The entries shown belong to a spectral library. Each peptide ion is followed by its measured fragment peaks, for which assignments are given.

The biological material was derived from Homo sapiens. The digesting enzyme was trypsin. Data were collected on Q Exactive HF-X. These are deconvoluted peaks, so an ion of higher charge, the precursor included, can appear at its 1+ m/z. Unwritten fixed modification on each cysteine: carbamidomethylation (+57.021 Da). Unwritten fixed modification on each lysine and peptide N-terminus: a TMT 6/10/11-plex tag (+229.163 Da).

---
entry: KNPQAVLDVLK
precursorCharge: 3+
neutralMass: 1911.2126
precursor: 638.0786
ions:
- [110.071, 1514]
- [120.081, 1108]
- [136.076, 1474]
- [143.118, 523]
- [173.150, 640]
- [175.119, 1487]
- [175.157, 364]
- [186.153, 451]
- [188.160, 515]
- [226.119, 595, "int(PQ)"]
- [227.103, 373]
- [230.171, 8324, "tag ion"]
- [248.181, 561]
- [297.157, 606, "int(PQA)"]
- [301.244, 403]
- [328.187, 542, "int(VLD)"]
- [329.239, 453]
- [343.209, 511]
- [376.276, 4904, "y1"]
- [430.302, 513]
- [433.312, 352]
- [489.361, 3466, "y2"]
- [544.348, 419]
- [546.352, 803]
- [559.434, 1471, "a1"]
- [587.429, 1793, "b1"]
- [588.430, 3235, "y3"]
- [673.477, 1705, "a2"]
- [688.477, 1244]
- [701.472, 4585, "b2"]
- [703.457, 2837, "y4"]
- [716.471, 1608]
- [741.464, 363]
- [769.459, 394]
- [798.524, 852, "b3"]
- [801.564, 906]
- [815.552, 1451]
- [816.541, 2264, "y5"]
- [829.556, 463]
- [898.589, 6225, "y6-NH3"]
- [915.610, 985, "y6"]
- [926.584, 9999, "b4"]
- [953.639, 679]
- [969.626, 3252, "y7-NH3"]
- [986.647, 853, "y7"]
- [997.621, 9335, "b5"]
- [1055.652, 832]
- [1068.696, 1533, "a6"]
- [1082.553, 787]
- [1096.690, 4201, "b6"]
- [1119.605, 435]
- [1167.674, 430]
- [1209.777, 699, "b7"]
- [1211.759, 670, "y9"]
- [1218.715, 864]
- [1307.776, 750, "b8-NH3"]
- [1324.802, 6191, "b8"]
- [1381.782, 370]
- [1423.870, 443, "b9"]
- [1511.824, 531]
- [1737.075, 379]
- [1754.096, 799]
- [1755.983, 509]
- [1756.101, 1799]
Est. probability: 99%